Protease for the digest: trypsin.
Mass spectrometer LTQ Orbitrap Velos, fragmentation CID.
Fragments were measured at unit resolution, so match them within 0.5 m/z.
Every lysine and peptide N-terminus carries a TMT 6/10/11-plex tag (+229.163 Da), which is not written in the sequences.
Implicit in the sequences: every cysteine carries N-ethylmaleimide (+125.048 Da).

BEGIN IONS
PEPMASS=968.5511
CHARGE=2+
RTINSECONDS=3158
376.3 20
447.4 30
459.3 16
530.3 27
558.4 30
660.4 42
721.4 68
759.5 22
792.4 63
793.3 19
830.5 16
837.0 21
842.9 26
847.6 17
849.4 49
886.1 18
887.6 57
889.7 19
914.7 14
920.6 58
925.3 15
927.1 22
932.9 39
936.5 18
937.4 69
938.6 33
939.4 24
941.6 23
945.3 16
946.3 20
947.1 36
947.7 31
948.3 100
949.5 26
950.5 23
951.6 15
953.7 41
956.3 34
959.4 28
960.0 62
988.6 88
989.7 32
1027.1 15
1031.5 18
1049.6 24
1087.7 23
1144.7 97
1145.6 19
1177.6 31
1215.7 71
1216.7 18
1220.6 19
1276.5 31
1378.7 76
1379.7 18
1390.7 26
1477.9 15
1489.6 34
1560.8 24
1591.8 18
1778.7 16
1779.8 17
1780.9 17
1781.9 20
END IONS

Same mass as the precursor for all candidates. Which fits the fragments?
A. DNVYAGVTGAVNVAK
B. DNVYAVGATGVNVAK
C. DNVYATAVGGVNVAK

Answer: A, DNVYAGVTGAVNVAK. Matched b and y ions per candidate: 25 for A, 20 for B and 18 for C.

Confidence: 0.99
Annotated peaks: 376.3 = y1; 447.4 = y2; 459.3 = b2; 530.3 = a3; 558.4 = b3; 660.4 = y4; 721.4 = b4; 759.5 = y5; 792.4 = b5; 793.3 = b5 M+1; 830.5 = y6; 849.4 = b6; 887.6 = y7; 948.3 = b7; 949.5 = b7 M+1; 959.4 = prec-H2O^2; 988.6 = y8; 989.7 = y8 M+1; 1031.5 = b8-H2O; 1049.6 = b8; 1087.7 = y9; 1144.7 = y10; 1145.6 = y10 M+1; 1177.6 = b10; 1215.7 = y11; 1216.7 = y11 M+1; 1276.5 = b11; 1378.7 = y12; 1379.7 = y12 M+1; 1390.7 = b12; 1477.9 = y13; 1489.6 = b13; 1560.8 = b14; 1591.8 = y14